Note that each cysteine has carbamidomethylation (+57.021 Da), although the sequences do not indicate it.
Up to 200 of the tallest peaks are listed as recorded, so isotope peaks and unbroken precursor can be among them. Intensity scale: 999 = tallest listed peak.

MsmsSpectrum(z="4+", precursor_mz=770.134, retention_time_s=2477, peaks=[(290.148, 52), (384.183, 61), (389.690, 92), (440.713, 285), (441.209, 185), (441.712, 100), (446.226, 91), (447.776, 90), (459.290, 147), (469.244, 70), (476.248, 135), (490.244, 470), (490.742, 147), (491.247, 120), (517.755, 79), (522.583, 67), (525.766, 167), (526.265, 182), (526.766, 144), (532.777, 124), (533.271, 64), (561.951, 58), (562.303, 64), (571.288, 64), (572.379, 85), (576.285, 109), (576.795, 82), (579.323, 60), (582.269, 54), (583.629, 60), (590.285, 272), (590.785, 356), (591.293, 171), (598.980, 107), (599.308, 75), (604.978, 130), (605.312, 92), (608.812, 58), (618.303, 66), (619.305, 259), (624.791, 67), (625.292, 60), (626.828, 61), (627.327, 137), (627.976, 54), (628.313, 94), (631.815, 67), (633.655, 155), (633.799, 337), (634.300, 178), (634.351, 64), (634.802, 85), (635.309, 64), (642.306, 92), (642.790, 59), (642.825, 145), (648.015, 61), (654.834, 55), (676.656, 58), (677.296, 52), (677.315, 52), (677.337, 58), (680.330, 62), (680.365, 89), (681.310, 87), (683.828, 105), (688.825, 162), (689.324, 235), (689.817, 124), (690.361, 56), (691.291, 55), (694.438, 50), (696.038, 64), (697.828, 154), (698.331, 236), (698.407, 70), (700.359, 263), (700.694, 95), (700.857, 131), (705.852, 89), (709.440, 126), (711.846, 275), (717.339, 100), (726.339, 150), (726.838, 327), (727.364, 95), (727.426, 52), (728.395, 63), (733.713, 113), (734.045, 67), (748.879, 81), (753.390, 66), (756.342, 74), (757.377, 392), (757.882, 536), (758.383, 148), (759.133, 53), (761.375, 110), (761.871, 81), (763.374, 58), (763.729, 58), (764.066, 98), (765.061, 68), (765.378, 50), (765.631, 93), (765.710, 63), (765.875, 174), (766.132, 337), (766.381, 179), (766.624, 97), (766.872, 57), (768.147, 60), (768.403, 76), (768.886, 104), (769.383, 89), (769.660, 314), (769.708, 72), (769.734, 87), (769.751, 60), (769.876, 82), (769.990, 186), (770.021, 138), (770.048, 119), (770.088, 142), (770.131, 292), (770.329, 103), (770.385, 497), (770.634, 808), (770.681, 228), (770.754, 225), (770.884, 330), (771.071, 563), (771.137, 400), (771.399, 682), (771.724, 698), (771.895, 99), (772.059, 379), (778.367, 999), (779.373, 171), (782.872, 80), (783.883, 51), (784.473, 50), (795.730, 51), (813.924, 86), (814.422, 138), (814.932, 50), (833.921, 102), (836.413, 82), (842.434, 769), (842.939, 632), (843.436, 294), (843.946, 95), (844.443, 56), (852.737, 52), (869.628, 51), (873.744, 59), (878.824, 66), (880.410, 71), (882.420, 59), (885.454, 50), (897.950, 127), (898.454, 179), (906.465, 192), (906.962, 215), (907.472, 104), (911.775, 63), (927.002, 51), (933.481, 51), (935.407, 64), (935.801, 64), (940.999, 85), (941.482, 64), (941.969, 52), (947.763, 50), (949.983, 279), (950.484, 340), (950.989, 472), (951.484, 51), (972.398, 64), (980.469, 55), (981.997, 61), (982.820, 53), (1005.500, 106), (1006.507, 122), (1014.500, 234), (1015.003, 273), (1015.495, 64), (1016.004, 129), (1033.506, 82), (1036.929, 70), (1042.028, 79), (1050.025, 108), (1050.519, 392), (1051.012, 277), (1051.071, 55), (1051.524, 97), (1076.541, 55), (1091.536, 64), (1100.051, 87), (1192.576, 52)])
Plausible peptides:
1) DAKEHLADVAESQGINFEDDALHIIAQK (prob. 99%)
Mods: none
Calculated mass: 3076.5102 Da
Bond coverage: 16 of 27
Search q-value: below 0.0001
Observed mass: 3076.507 Da
Peak labels: y4 = 459.290; y5 = 572.379; y6 = 709.440; y10 2+ = 562.303; y11 2+ = 626.828; y12 2+ = 700.359; y13 2+ = 757.377; y14 2+ = 813.924; y15 2+ = 842.434; y15 3+ = 561.951; y16 2+ = 906.465; y17 2+ = 949.983; y17 3+ = 633.655; y18 2+ = 1014.500; y19 2+ = 1050.025; y22 2+ = 1192.576; b7 = 765.378; b8 = 880.410; b8 2+ = 440.713; b9 2+ = 490.244; b10 = 1050.519; b10 2+ = 525.766; b11 2+ = 590.285; b12 2+ = 633.799; b13 2+ = 697.828; b14 2+ = 726.339; b15 2+ = 782.872; b24 3+ = 873.744; y13-NH3 2+ = 748.879; y15-NH3 2+ = 833.921; y16-NH3 2+ = 897.950; y18-H2O 2+ = 1005.500; b6-NH3 = 677.315; b10-NH3 = 1033.506; b12-H2O 2+ = 624.791; b13-H2O 2+ = 688.825; b13-NH3 2+ = 689.324; b14-H2O 2+ = 717.339; precursor-H2O 4+ = 765.631; precursor-NH3 4+ = 765.875; precursor 4+ = 770.131; b9 2+ 13C = 490.742; b9 2+ 13C2 = 491.247; b10 2+ 13C = 526.265; b10 2+ 13C2 = 526.766; b11 2+ 13C = 590.785; b12-H2O 2+ 13C = 625.292; b12 2+ 13C = 634.300; b12 2+ 13C2 = 634.802; b13 2+ 13C = 698.331; y12 2+ 13C = 700.857; y13 2+ 13C = 757.882; y13 2+ 13C2 = 758.383; precursor-NH3 4+ 13C = 766.132; precursor-NH3 4+ 13C2 = 766.381; precursor 4+ 13C = 770.385; precursor 4+ 13C2 = 770.634; precursor 4+ 13C3 = 770.884; y14 2+ 13C = 814.422; y15 2+ 13C = 842.939; y15 2+ 13C2 = 843.436; y16-NH3 2+ 13C = 898.454; y16 2+ 13C = 906.962; y17 2+ 13C = 950.484; y17 2+ 13C2 = 950.989; y17 2+ 13C3 = 951.484; y18 2+ 13C = 1015.003; b10 13C = 1051.524

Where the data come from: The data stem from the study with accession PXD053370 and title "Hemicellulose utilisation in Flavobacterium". Material from Flavobacterium sp. F52 was analysed. Sample details: strain: DSM2064 (UW101); material: whole cells; medium: minimal A medium with glucose. Proteolysis was carried out with trypsin. What were the spectra measured on? Orbitrap Fusion.